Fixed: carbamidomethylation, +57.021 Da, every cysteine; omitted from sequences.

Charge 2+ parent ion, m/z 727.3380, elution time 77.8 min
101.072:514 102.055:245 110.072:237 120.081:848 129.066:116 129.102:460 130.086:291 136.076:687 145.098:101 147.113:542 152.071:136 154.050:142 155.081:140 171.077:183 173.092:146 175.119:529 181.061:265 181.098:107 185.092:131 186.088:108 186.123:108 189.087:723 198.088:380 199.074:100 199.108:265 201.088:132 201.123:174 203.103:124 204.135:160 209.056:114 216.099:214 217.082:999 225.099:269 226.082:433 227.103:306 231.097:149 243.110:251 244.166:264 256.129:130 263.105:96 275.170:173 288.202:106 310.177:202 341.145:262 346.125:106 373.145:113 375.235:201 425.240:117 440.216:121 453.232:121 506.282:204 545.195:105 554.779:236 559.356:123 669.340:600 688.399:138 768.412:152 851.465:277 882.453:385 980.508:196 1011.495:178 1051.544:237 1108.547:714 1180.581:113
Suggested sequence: SEEPENVYMTVR [high]
Modifications: none
Molecular formula: C61H96N16O23S
Mass error: +4.1 ppm
Matched intensity: 39%
Bonds covered: 9 of 11
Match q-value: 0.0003
From protein: ANK_REP_REGION domain-containing protein (CELE_F26F4.12, Q95QI6)
Protein positions: 178-189
Organism: Caenorhabditis elegans
Precursor neutral mass: 1452.661 Da
Order taken from the database: S1-E2, T10-V11
Fragment annotation: y(1) at 175.119 | y(3) at 375.235 | y(4) at 506.282 | y(5) at 669.340 | y(6) at 768.412 | y(7) at 882.453 | y(8) at 1011.495 | y(9) at 1108.547 | y(9)++ at 554.779 | b(2) at 217.082 | b(3) at 346.125 | b(2)-H2O at 199.074 | a(2) at 189.087 | int(PEN) at 341.145 | int(PENV) at 440.216 | immonium E at 102.055 | immonium Y at 136.076

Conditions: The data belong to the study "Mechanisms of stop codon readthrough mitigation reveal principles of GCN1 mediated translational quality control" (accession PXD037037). Species listed for the study: Caenorhabditis elegans and Homo sapiens. Digestion protease: trypsin. Mass spectrometer: Q Exactive HF. Fragmentation method: HCD.